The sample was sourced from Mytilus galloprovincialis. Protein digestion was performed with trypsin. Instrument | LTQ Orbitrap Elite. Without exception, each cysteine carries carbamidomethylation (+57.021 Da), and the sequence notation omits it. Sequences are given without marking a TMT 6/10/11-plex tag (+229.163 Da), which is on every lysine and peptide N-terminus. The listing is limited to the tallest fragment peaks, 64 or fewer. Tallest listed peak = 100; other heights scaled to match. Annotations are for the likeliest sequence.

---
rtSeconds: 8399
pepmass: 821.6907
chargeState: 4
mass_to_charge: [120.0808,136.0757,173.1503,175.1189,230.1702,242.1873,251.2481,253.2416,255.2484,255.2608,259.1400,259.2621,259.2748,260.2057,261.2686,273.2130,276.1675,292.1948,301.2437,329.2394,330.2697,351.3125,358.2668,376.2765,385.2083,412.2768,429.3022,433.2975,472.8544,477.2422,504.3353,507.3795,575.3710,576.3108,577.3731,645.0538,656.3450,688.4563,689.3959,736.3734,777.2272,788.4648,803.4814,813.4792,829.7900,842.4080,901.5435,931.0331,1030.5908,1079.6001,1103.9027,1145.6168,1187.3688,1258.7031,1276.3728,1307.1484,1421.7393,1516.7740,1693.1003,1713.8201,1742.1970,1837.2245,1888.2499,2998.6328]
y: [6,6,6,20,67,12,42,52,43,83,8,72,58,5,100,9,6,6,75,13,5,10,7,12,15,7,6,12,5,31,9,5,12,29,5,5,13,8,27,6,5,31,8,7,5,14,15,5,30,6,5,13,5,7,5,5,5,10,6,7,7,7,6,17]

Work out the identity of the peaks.
175.1189 y1; 230.1702 whole tag; 259.1400 y2-NH3; 276.1675 y2; 301.2437 a1; 329.2394 b1; 412.2768 b2-CH4SO; 477.2422 y5; 576.3108 y6; 656.3450 b4-CH4SO; 689.3959 y7; 788.4648 y8; 842.4080 b6-CH4SO; 901.5435 y9; 1030.5908 y10; 1145.6168 y11; 1258.7031 y12; 1516.7740 y14

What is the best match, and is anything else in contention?
VM[Oxidation]EDADM[Oxidation]KKEEIDEIVLVGGSTR
Probability: 0.99
Could also be: none in contention

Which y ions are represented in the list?
y1, y2, y5, y6, y7, y8, y9, y10, y11, y12 and y14.

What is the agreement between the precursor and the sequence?
Calculated m/z: 821.6897; error: +1.3 ppm.

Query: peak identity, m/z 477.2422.
What appears at m/z 477.2422 is y5, namely the last 5 residues (GGSTR), charge 1+.